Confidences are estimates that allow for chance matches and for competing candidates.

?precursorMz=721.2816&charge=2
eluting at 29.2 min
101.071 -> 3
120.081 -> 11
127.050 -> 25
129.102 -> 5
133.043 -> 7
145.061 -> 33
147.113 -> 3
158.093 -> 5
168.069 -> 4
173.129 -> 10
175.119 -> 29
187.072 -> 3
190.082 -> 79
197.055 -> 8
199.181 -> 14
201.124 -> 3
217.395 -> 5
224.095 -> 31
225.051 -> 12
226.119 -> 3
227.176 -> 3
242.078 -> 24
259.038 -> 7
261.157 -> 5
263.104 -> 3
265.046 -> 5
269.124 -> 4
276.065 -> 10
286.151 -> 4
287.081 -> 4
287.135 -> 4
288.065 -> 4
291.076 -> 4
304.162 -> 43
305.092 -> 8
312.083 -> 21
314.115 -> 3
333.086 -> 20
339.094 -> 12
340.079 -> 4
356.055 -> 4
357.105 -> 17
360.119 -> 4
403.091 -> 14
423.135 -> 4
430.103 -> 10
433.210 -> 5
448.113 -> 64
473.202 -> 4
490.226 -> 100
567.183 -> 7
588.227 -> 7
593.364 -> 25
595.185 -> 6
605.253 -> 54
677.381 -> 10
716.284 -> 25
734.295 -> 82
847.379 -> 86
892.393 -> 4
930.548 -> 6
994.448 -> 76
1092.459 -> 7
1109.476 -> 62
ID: [Carbamidomethyl]-DC[Carbamidomethyl]DFLEDGEER
Match confidence: 0.90
Mods: carbamidomethylation on the N-terminus and carbamidomethylation on C2
Molecular formula: C57H84N16O26S
Calculated mass: 1440.5463 Da
Bond coverage: 8 of 10
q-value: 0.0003
Source protein: Neutrophilic granule protein (Ngp, O08692)
Measured neutral mass: 1440.549 Da
Stretches of unproven order: D1-C2, G8-E9
Peak assignments:
101.071 -> 3 <?>
120.081 -> 11 <F immonium>
127.050 -> 25 <?>
129.102 -> 5 <?>
133.043 -> 7 <C(cam) immonium>
145.061 -> 33 <a1>
147.113 -> 3 <?>
158.093 -> 5 <y1-NH3>
168.069 -> 4 <?>
173.129 -> 10 <?>
175.119 -> 29 <y1>
187.072 -> 3 <int. GE>
190.082 -> 79 <?>
197.055 -> 8 <?>
199.181 -> 14 <?>
201.124 -> 3 <?>
217.395 -> 5 <?>
224.095 -> 31 <?>
225.051 -> 12 <?>
226.119 -> 3 <?>
227.176 -> 3 <?>
242.078 -> 24 <?>
259.038 -> 7 <?>
261.157 -> 5 <?>
263.104 -> 3 <int. DF>
265.046 -> 5 <?>
269.124 -> 4 <?>
276.065 -> 10 <int. C[Carbamidomethyl]D>
286.151 -> 4 <y2-H2O>
287.081 -> 4 <?>
287.135 -> 4 <y2-NH3>
288.065 -> 4 <?>
291.076 -> 4 <?>
304.162 -> 43 <y2>
305.092 -> 8 <a2>
312.083 -> 21 <?>
314.115 -> 3 <?>
333.086 -> 20 <b2>
339.094 -> 12 <?>
340.079 -> 4 <?>
356.055 -> 4 <?>
357.105 -> 17 <?>
360.119 -> 4 <?>
403.091 -> 14 <?>
423.135 -> 4 <int. C[Carbamidomethyl]DF>
430.103 -> 10 <b3-H2O>
433.210 -> 5 <?>
448.113 -> 64 <b3>
473.202 -> 4 <y4-NH3>
490.226 -> 100 <y4>
567.183 -> 7 <a4>
588.227 -> 7 <y5-NH3>
593.364 -> 25 <?>
595.185 -> 6 <b4>
605.253 -> 54 <y5>
677.381 -> 10 <?>
716.284 -> 25 <y6-H2O>
734.295 -> 82 <y6>
847.379 -> 86 <y7>
892.393 -> 4 <?>
930.548 -> 6 <?>
994.448 -> 76 <y8>
1092.459 -> 7 <?>
1109.476 -> 62 <y9>

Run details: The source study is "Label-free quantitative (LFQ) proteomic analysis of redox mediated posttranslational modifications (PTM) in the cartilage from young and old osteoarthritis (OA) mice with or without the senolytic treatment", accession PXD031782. organism=Mus musculus. Sample conditions: strain: C57BL/6; material: knee joint cartilage; health: osteoarthritis (anterior cruciate ligament transection). The digestion used trypsin. Spectra were acquired on Q Exactive HF.